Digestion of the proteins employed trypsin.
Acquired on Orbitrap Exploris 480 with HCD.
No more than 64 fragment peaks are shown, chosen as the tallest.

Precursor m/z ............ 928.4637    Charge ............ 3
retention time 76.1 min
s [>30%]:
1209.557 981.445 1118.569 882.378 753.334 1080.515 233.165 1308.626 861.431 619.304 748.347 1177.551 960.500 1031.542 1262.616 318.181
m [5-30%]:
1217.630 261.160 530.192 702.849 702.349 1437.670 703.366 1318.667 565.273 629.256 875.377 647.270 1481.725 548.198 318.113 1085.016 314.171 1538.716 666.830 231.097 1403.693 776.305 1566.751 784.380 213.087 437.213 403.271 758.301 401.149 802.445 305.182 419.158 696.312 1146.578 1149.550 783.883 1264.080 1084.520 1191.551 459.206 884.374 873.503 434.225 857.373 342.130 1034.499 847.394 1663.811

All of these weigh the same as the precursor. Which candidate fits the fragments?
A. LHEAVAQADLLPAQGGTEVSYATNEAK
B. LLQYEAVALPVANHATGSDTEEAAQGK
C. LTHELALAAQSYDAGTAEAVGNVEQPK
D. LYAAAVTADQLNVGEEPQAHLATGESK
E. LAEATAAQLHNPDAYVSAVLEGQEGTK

Choice E, LAEATAAQLHNPDAYVSAVLEGQEGTK. The number of matched b and y ions is 0 for A, 0 for B, 0 for C, 0 for D and 16 for E.

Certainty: 99%
Interpreted peaks: 1118.569 y11+, 861.431 y8+, 619.304 y6+, 748.347 y7+, 960.500 y9+, 1031.542 y10+, 1217.630 b12+, 702.849 b14++ 13C, 702.349 b14++, 314.171 b3+, 666.830 b13++, 1403.693 b14+, 1566.751 b15+, 784.380 b15++ 13C, 305.182 y3+, 783.883 b15++, 434.225 y4+, 1663.811 y16+
Likely also present: GMETEVEVVEGMQFDR (2+, m/z 928.41): 318.113 b3+, 419.158 b4+, 437.213 y3+, 548.198 b5+, 565.273 y4+, 647.270 b6+, 696.312 y5+, 753.334 y6+, 875.377 b8+, 882.378 y7+, 981.445 y8+, 1080.515 y9+, 1209.557 y10+, 1308.626 y11+, 1437.670 y12+, 1538.716 y13+